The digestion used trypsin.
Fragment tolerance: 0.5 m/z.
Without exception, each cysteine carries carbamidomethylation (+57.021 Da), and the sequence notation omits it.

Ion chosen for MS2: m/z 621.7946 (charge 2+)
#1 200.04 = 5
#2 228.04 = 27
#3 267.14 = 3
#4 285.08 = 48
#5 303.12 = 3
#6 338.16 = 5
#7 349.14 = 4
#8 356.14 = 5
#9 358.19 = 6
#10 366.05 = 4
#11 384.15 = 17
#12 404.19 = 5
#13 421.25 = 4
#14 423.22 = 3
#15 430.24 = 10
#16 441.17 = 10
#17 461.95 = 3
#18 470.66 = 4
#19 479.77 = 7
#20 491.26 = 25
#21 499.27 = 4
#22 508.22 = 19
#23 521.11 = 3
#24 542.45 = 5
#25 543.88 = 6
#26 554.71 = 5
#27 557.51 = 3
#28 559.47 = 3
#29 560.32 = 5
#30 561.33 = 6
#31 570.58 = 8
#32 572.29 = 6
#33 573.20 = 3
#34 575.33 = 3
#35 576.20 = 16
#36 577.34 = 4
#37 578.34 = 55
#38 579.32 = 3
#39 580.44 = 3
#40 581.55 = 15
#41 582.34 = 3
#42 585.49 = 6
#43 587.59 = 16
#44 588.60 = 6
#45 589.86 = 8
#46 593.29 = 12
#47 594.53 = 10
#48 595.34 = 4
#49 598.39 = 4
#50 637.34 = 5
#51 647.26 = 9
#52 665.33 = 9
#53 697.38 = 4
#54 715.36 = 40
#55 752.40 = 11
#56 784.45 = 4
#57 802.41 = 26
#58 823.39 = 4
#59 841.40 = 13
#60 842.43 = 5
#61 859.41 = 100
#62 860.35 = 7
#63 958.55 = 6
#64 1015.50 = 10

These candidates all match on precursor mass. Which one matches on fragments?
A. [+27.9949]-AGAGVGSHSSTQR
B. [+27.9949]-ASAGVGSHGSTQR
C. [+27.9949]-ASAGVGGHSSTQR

The answer is A. Match counts for b and y ions: 22 for A, 6 for B and 10 for C.

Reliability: 90%
Peak identities: 200.04 is a3, 228.04 is b3, 267.14 is b4-H2O, 285.08 is b4, 303.12 is y2, 356.14 is a5, 358.19 is y6 2+, 384.15 is b5, 404.19 is y3, 423.22 is b6-H2O, 430.24 is y8 2+, 441.17 is b6, 479.77 is y9 2+, 491.26 is y4, 508.22 is y10 2+, 543.88 is y11 2+, 560.32 is y5-H2O, 561.33 is y5-NH3, 572.29 is y12 2+, 578.34 is y5, 579.32 is y5 isotope, 637.34 is a8, 647.26 is b8-H2O, 665.33 is b8, 697.38 is y6-H2O, 715.36 is y6, 752.40 is b9, 784.45 is y7-H2O, 802.41 is y7, 841.40 is y8-H2O, 859.41 is y8, 860.35 is y8 isotope, 958.55 is y9, 1015.50 is y10